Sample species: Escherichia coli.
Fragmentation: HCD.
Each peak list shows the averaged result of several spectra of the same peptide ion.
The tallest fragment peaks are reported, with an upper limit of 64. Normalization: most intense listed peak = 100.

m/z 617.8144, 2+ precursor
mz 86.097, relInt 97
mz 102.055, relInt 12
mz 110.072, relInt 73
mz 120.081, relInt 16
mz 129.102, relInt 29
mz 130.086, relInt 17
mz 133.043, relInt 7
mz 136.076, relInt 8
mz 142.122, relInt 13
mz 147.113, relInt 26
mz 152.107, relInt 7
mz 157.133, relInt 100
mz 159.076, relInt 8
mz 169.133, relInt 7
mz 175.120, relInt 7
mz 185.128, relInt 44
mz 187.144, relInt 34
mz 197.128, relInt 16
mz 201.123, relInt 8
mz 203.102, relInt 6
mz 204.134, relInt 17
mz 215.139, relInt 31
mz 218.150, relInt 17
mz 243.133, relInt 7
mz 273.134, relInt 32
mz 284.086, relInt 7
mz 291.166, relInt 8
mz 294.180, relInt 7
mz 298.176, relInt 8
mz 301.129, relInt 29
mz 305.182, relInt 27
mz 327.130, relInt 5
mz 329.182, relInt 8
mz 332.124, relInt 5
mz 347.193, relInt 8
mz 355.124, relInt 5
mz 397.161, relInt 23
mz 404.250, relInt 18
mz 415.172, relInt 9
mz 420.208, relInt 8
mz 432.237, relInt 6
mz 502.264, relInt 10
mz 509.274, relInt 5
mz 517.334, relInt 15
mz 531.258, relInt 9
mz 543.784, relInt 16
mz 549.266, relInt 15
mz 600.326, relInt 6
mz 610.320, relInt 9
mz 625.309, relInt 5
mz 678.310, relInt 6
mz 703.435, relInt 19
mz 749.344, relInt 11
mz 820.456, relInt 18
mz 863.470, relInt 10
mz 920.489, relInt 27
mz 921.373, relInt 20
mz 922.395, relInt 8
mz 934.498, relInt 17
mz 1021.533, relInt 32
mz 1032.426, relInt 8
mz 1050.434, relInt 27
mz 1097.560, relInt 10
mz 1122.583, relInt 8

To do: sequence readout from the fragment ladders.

Taking the precursor at m/z 617.8144 with its charge of 2+, we get a neutral mass of 1233.614 Da.

The y ladder begins at 19.018 (water plus a proton) and is read from the C-terminus:
y1 147.113: +128.095 = K
y2 294.180: +147.067 = F
y4 509.274: +215.094 = a gap that fits N + T, or Q + S (order open)
y5 610.320: +101.046 = T
y7 820.456: +210.136 = a gap that fits L/I + P (order open)
y8 934.498: +114.042 = N
y9 1097.560: +163.062 = Y
From the final y ion to the full peptide (MH+): 137.06 = H

Starting from a proton (1.007), the b series reads from the N-terminus:
b2 301.129: +300.122 = a gap that fits H + Y, or N + W (order open)
b3 415.172: +114.043 = N
b5 625.309: +210.137 = a gap that fits L/I + P (order open)

Putting the steps together: HYN[210.137]T[215.094]FK. This is not a full sequence.

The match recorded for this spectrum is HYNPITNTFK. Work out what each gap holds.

210.137 Da is PI, whose residues add up to 210.137.
215.094 Da is NT, whose residues add up to 215.091.
Its calculated mass is 1233.614 Da, and the precursor gives 1233.614.

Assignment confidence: firm
Ions assigned: imm L/I 86.097, imm H 110.072, a2 273.134, y1-H2O 129.102, b2 301.129, y1 147.113, b3-H2O 397.161, y7 820.456, y1-NH3 130.086, y8 934.498, imm F 120.081, y9 1097.560, y5 610.320, b3 415.172, int. ITN 329.182, imm Y 136.076, y2 294.180, b5 625.309, y4 509.274